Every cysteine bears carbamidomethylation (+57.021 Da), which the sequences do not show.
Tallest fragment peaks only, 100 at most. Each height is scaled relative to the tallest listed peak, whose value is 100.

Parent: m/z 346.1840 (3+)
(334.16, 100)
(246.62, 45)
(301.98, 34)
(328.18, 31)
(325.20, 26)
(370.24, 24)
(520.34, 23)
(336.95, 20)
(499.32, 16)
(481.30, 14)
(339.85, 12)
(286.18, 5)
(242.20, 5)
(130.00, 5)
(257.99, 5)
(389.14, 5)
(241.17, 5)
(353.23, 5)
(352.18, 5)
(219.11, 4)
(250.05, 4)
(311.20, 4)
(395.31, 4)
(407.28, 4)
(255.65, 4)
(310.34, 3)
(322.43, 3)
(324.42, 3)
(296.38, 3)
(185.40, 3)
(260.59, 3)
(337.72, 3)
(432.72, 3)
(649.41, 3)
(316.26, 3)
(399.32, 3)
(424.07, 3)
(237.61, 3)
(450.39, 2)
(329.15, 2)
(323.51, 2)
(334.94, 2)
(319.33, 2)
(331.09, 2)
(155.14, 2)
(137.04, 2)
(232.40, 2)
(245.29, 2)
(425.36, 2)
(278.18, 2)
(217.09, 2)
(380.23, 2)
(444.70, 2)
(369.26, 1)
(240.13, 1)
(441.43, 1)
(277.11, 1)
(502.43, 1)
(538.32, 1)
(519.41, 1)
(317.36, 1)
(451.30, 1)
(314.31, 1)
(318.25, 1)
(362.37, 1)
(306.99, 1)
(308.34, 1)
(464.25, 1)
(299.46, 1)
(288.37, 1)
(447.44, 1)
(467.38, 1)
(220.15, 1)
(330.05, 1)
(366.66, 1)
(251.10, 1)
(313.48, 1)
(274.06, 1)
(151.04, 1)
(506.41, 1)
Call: ER[Label:13C(6)15N(4)]EIEQSK[Label:13C(6)15N(2)], near certain, 99%
Modified residues: a heavy SILAC label on R2 and a heavy SILAC label on K8
Intensity explained: 41%
Species: Staphylococcus aureus
Neutral mass: 1035.530 Da
Identified fragments: 242.20 is y2, 325.20 is b5-H2O^2, 334.16 is b5^2, 370.24 is y3, 481.30 is y4-H2O, 499.32 is y4, 520.34 is b4-H2O

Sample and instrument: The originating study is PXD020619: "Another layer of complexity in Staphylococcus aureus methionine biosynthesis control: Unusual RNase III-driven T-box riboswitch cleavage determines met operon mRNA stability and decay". Sample: Staphylococcus aureus subsp. aureus str. Newman. Proteolysis was carried out with trypsin. The data were collected using CID fragmentation. Fragment masses are of low resolution, good to about 0.5 m/z.